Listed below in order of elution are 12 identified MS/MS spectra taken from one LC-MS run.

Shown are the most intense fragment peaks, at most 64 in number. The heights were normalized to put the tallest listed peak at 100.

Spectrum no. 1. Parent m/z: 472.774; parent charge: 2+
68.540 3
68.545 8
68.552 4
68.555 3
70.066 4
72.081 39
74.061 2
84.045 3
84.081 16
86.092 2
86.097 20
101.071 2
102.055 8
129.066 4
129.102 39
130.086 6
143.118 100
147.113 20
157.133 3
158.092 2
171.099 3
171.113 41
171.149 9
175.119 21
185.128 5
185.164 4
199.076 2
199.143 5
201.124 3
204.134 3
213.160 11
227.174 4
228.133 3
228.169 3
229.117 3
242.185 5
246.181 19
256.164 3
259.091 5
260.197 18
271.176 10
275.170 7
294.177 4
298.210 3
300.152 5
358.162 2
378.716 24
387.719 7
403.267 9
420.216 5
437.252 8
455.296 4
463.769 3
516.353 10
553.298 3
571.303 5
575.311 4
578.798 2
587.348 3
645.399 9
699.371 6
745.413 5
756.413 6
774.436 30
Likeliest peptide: AVEEIKAGK (0.99)
Chemical formula: C41H73N11O14
Annotated peaks:
72.08  V immonium
84.05  E-H2O immonium
84.08  K-NH3 immonium
86.10  L/I immonium
101.07  internal-AG-CO
102.06  E immonium
129.07  internal-AG
129.10  y1-H2O
130.09  y1-NH3
143.12  a2
147.11  y1
171.11  b2
201.12  internal-VE-CO
204.13  y2
229.12  internal-VE
242.19  internal-IK
259.09  internal-EE
275.17  y3
300.15  b3
358.16  internal-VEE
378.72  y7-H2O++
387.72  y7++
403.27  y4
437.25  y8++
463.77  precursor-H2O++
516.35  y5
645.40  y6
756.41  y7-H2O
774.44  y7

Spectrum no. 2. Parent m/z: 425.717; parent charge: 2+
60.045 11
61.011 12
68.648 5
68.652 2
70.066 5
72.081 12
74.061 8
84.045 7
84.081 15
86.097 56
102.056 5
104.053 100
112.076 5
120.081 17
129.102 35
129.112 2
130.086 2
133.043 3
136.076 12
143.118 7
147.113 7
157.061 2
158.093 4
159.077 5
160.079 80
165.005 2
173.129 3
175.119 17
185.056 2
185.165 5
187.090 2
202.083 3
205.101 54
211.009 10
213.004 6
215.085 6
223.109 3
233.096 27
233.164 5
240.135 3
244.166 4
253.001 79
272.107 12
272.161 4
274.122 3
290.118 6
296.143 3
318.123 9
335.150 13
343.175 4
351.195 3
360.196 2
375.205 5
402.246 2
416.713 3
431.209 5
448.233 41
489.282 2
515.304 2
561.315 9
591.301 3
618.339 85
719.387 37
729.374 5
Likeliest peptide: MTGILC[+57.0215]R (0.99)
Chemical formula: C34H63N11O10S2
Annotated peaks:
74.06  T immonium
86.10  L/I immonium
104.05  M immonium
129.11  R immonium
133.04  C(cam) immonium
158.09  y1-NH3
159.08  internal-TG
175.12  y1
205.10  a2
215.09  b2-H2O
233.10  b2
272.11  b3-H2O
272.16  internal-TGI
274.12  internal-LC[+57.0215]
290.12  b3
318.12  y2-NH3
335.15  y2
351.20  y6-H2O++
360.20  y6++
416.71  precursor-H2O++
431.21  y3-NH3
448.23  y3
561.32  y4
618.34  y5
719.39  y6

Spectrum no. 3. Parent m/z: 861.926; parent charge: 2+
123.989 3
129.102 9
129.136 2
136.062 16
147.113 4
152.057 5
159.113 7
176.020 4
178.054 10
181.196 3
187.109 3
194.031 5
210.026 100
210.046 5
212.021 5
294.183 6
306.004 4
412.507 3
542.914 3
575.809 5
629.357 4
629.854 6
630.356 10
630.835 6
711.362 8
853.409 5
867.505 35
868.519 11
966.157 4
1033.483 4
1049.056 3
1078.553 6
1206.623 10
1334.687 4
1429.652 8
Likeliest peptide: SVDSQGASGQNRIEFK (0.90)
Chemical formula: C71H115N23O27
Annotated peaks:
129.10  y1-H2O
147.11  y1
159.11  a2
187.11  b2
294.18  y2
711.36  y13++
853.41  precursor-NH3++
1078.55  y9
1206.62  y11
1334.69  y12
1429.65  b14

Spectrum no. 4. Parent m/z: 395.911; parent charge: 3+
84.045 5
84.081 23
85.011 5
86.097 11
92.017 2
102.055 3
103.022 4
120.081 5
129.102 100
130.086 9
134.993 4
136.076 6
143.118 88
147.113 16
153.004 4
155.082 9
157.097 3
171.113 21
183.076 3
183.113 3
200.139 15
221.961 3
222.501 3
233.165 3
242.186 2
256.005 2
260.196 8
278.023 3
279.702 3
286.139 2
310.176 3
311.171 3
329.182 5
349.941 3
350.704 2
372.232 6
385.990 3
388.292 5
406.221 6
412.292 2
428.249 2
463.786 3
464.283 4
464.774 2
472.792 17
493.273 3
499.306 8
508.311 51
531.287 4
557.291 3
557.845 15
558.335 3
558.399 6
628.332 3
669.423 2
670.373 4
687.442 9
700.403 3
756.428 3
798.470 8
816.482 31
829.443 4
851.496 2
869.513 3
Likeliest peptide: AVAKEEGLKLK (0.99)
Chemical formula: C53H96N14O16
Annotated peaks:
84.05  E-H2O immonium
84.08  K-NH3 immonium
86.10  L/I immonium
102.06  E immonium
129.10  y1-H2O
130.09  y1-NH3
143.12  a2
147.11  y1
171.11  b2
200.14  internal-AK
242.19  y2-H2O
260.20  y2
279.70  y5++
311.17  internal-AKE-H2O
329.18  internal-AKE
372.23  y10+++
388.29  y3
412.29  internal-GLKL
428.25  internal-VAKE
463.79  y8-H2O++
464.28  y8-NH3++
472.79  y8++
499.31  y9-H2O++
508.31  y9++
557.85  y10++
558.40  y5
628.33  b6
669.42  y6-H2O
687.44  y6
798.47  y7-H2O
816.48  y7

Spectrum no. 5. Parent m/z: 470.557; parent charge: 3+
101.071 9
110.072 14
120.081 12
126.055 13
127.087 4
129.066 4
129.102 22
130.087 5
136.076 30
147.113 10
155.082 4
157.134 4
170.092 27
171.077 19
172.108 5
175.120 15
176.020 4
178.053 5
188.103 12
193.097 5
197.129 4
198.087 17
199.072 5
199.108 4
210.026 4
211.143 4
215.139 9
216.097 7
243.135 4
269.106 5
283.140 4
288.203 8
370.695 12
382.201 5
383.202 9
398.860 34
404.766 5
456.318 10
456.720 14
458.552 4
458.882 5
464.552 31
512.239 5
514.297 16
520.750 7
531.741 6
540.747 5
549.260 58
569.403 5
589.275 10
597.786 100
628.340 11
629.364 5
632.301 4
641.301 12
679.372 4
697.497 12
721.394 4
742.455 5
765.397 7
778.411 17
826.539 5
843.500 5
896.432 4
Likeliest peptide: QSPGQGDRDFFR (0.99)
Chemical formula: C60H88N20O20
Annotated peaks:
101.07  a1
120.08  F immonium
127.09  internal-PG-CO
155.08  internal-PG
175.12  y1
188.10  a2
198.09  b2-H2O
199.07  b2-NH3
216.10  b2
283.14  internal-PGQ
370.70  y5++
398.86  y10+++
456.72  y7++
464.55  precursor-H2O+++
512.24  y8-NH3++
520.75  y8++
540.75  y9-NH3++
549.26  y9++
589.28  y10-NH3++
597.79  y10++
632.30  y11-H2O++
641.30  y11++

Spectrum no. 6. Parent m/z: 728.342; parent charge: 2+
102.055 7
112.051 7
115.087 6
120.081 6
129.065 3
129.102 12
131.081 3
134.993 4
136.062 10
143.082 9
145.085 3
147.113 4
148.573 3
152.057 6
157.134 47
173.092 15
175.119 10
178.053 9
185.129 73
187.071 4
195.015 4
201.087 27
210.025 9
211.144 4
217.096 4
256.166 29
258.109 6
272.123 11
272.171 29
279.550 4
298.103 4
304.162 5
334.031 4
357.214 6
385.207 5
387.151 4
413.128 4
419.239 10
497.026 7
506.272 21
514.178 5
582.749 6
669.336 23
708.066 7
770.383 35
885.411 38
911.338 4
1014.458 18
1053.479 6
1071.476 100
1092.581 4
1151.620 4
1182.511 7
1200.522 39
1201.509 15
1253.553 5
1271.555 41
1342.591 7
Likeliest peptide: LAAEGEDTYSFPR (0.99)
Chemical formula: C64H94N16O23
Annotated peaks:
102.06  E immonium
115.09  internal-AA-CO
120.08  F immonium
143.08  internal-AA
157.13  a2
173.09  internal-AE-CO
175.12  y1
185.13  b2
187.07  internal-EG
201.09  internal-AE
256.17  b3
258.11  internal-AEG
272.12  internal-AAE
272.17  y2
357.21  a4
385.21  b4
387.15  internal-AEGE
419.24  y3
506.27  y4
669.34  y5
770.38  y6
885.41  y7
1014.46  y8
1071.48  y9
1182.51  y10-H2O
1200.52  y10
1253.55  y11-H2O
1271.56  y11
1342.59  y12

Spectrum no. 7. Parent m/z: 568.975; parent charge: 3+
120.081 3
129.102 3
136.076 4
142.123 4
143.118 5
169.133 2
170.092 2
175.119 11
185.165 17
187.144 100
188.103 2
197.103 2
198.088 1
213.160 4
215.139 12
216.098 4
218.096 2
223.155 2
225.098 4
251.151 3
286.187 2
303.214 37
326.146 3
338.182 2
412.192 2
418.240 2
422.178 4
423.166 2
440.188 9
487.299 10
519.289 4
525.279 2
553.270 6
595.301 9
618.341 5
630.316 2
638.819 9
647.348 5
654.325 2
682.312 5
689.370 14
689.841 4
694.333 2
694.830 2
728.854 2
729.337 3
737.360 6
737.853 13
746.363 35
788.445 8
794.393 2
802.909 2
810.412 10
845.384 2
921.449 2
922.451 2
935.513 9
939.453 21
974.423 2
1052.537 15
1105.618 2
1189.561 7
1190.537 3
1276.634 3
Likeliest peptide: VIEGNSGLFVAMPSKR (0.99)
Chemical formula: C75H125N21O22S
Annotated peaks:
120.08  F immonium
175.12  y1
185.17  a2
213.16  b2
286.19  y2-NH3
303.21  y2
487.30  y4
618.34  y5
689.37  y6
788.45  y7
935.51  y8
1105.62  y10

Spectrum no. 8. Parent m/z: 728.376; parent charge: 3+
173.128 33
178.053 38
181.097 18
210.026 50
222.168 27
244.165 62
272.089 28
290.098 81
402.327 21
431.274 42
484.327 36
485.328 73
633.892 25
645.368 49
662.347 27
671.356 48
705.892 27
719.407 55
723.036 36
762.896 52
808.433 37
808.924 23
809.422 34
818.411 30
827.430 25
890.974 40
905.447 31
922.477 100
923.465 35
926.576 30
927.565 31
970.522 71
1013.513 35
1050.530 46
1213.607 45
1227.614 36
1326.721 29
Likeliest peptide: SSDLKQTPLYQNYVDRGAK (0.99)
Chemical formula: C95H151N27O32
Annotated peaks:
272.09  b3-H2O
290.10  b3
431.27  y4
645.37  y6
762.90  y13++
808.43  y7
818.41  y14-NH3++
890.97  y15++
905.45  y8-NH3
922.48  y8
970.52  b9
1050.53  y9
1213.61  y10

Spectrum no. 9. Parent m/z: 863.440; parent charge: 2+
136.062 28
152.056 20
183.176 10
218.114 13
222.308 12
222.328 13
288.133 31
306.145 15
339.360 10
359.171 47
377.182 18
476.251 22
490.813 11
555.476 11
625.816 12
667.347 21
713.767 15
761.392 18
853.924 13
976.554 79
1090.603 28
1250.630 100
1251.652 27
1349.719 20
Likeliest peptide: GFTAVC[+57.0215]NPLVNSYKR (0.99)
Chemical formula: C76H120N22O22S
Annotated peaks:
288.13  b3-H2O
306.15  b3
359.17  b4-H2O
377.18  b4
476.25  b5
625.82  y10++
667.35  y5
761.39  y13++
976.55  y8
1090.60  y9
1250.63  y10
1349.72  y11

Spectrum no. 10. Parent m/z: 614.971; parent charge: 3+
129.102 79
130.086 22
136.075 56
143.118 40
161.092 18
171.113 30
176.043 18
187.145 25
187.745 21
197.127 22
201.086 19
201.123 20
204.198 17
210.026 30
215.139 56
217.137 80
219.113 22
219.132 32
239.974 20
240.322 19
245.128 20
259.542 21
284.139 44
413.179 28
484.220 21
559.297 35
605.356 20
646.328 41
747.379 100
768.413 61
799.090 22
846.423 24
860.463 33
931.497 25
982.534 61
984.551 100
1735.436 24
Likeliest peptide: AVEAEPWEAITSNAQAR (0.90)
Chemical formula: C79H123N23O28
Annotated peaks:
143.12  a2
171.11  b2
484.22  internal-AEPW
559.30  y5
646.33  y6
747.38  y7
860.46  y8
931.50  y9

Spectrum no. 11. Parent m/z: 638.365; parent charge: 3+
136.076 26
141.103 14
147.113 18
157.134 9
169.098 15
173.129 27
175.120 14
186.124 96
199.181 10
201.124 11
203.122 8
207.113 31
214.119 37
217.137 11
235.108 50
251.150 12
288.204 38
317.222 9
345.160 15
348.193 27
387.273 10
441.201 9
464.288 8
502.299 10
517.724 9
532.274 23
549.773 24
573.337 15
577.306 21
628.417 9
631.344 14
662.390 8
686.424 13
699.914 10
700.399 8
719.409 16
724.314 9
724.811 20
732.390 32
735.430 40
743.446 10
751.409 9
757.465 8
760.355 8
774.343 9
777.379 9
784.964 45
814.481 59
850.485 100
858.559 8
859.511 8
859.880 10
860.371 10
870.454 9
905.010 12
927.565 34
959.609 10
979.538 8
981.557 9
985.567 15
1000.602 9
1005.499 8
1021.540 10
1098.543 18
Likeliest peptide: NVMVALREPALGPTFGIK (0.90)
Chemical formula: C87H145N23O23S
Annotated peaks:
147.11  y1
186.12  a2
214.12  b2
317.22  y3
345.16  b3
464.29  y4
662.39  y6
699.91  y13++
719.41  y7
735.43  y14++
784.96  y15++
814.48  y8-H2O
850.49  y16++

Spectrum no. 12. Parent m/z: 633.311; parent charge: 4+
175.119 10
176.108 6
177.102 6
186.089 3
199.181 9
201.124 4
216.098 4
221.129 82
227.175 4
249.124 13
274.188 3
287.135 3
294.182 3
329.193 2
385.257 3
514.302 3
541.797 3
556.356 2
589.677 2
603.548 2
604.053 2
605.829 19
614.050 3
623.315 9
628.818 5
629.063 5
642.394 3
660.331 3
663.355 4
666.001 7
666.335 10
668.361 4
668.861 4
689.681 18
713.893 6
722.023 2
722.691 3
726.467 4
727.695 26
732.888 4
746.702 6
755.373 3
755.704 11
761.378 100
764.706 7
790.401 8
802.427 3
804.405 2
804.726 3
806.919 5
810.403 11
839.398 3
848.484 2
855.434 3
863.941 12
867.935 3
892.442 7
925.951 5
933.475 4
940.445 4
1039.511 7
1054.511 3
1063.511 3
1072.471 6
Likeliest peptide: TFTNAQGEREADFINC[+57.0215]VVFRR (0.90)
Chemical formula: C109H168N34O34S
Annotated peaks:
175.12  y1
186.09  internal-NA
216.10  internal-TN
221.13  a2
249.12  b2
287.14  internal-TNA
605.83  y9++
623.32  y15+++
628.82  precursor-H2O++++
629.06  precursor-NH3++++
666.00  y16+++
666.34  y16+++ M+1
689.68  y17+++
727.70  y18+++
761.38  y19+++
810.40  y20+++
925.95  y15-NH3++
933.48  y7-NH3

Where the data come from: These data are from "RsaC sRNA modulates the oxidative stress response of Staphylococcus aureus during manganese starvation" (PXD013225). The sample was taken from Staphylococcus aureus. Cytoplasmic protein extracts from cells grown 6 h, trypsin digestion, label-free spectral count nanoLC-MS/MS (TripleTOF 5600 or Q Exactive), in triplicate. The sample: material: cytoplasmic proteins; method: label-free nanoLC-MS/MS. The proteins had been digested by trypsin.